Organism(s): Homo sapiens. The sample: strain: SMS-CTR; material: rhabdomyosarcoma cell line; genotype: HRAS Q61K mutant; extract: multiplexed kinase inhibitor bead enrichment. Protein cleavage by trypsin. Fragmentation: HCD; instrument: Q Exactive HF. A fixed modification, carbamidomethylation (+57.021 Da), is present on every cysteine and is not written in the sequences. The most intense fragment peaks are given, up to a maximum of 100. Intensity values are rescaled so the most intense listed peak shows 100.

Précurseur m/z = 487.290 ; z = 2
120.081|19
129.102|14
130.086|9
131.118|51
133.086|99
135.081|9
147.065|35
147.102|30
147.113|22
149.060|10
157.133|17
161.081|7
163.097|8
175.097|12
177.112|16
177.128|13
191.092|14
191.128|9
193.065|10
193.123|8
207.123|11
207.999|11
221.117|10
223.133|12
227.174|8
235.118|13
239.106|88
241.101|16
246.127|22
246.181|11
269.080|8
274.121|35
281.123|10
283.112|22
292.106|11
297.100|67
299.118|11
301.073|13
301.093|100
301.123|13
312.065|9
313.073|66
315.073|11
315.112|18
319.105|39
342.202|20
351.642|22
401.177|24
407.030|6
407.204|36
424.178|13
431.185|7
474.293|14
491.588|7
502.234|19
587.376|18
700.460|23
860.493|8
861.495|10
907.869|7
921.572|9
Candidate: LCLLDLVK
Estimated probability: 90%
Formula: C44H80N10O12S
Matched intensity: 14%
Taxon: Homo sapiens
Residues whose order the peaks leave open: D5-L6
Marked peaks:
ion	m/z
y1-H2O	129.102
y1-NH3	130.086
y1	147.113
a2	246.127
y2	246.181
b2	274.121
y4	474.293
y5	587.376
y6	700.460
y7	860.493